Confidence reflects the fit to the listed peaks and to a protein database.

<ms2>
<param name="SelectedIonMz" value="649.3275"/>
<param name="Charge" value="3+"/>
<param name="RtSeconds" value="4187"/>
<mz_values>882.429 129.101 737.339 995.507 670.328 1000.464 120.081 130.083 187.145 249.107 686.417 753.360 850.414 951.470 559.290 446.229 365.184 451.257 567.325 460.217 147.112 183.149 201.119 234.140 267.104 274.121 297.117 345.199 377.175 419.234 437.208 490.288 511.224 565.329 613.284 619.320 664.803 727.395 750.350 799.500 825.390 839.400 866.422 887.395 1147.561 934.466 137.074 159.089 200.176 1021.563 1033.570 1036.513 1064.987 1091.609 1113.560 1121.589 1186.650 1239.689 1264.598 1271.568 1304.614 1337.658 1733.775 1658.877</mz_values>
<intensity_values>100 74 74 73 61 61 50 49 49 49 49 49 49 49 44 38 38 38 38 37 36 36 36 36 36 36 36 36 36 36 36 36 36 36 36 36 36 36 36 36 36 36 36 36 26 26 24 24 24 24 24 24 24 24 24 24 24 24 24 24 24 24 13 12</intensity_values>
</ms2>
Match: TLHDELEIIEGMKFDR
Confidence in the match: highly likely, 90%
Other possibilities: none found
Modified residues: none
Chemical formula: C85H136N22O28S
Error: -0.4 ppm
Matched intensity: 20%
Cleavages seen: 6 of 15
Precursor neutral mass: 1944.961 Da
Order not shown by the fragments: T1-L2, H3-L6, E7-I8, G11-K13, F14-R16
Ions assigned:
y7: 882.429
y8: 995.507
immonium F: 120.081
a2: 187.145
y6: 753.360
b8: 951.470
y3: 437.208
y10 2+: 619.320
y14 2+: 866.422

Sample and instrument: The biological material was derived from Cyprinus carpio. Conditions of this sample: material: skin mucus; treatment: Ichthyophthirius multifiliis exposure by cohabitation; time: 1 day post-exposure; group: exposed 1 day. Proteins were cut into peptides with trypsin. Instrument used: TripleTOF 5600.